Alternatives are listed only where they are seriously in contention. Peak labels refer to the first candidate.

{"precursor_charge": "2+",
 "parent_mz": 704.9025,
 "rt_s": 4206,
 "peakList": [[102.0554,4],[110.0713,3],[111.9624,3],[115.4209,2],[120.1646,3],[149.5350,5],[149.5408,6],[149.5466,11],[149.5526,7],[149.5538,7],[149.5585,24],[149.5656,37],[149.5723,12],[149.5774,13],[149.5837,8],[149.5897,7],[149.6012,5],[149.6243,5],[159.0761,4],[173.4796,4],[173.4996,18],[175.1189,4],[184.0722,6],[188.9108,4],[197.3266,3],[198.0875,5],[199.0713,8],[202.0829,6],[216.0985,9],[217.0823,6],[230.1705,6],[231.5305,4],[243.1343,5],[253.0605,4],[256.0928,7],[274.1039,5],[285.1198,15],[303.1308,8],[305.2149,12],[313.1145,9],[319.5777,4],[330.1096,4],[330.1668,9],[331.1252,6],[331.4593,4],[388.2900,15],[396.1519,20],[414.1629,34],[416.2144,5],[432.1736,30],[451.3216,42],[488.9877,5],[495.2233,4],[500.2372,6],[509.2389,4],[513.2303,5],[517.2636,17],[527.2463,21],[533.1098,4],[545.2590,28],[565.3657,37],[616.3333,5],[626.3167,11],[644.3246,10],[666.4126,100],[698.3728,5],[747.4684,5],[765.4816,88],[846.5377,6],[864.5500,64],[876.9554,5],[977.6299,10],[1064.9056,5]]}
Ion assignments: y1 at 451.3216, y2 at 565.3657, y3 at 666.4126, y4 at 765.4816, y5 at 864.5500, y6 at 977.6299, b2 at 159.0761, b3 at 216.0985, b4 at 303.1308, b5 at 432.1736, b6 at 545.2590, b7 at 644.3246, y4-H2O at 747.4684, y5-H2O at 846.5377, b3-H2O at 198.0875, b4-H2O at 285.1198, b5-H2O at 414.1629, b6-H2O at 527.2463, b7-H2O at 626.3167, a6 at 517.2636, a7 at 616.3333, internal GGS-H2O at 184.0722, internal SE-H2O at 199.0713, internal GGS at 202.0829, internal SE at 217.0823, internal EI at 243.1343, internal GSE-H2O at 256.0928, internal GSE at 274.1039, internal SEI at 330.1668, internal GGSE at 331.1252, imm(E) at 102.0554, intact tag at 305.2149
Leading candidate: TGGSEIVVTNK[+304.2071], confident
PTMs: a TMTpro tag on K11
Chemical formula: C54[13C]7H106N14[15N]2O21
Mass error: +0.7 ppm
Backbone bonds with an ion: 9 of 10
From protein: E3 ubiquitin-protein ligase NEDD4 (Nedd4, P46935)
Position in protein: 704-714
Taxon: Mus musculus
Measured neutral mass: 1407.790 Da

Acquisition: The sample derives from Mus musculus. The protease used was trypsin. MS2 spectra: HCD, acquired on Orbitrap Fusion.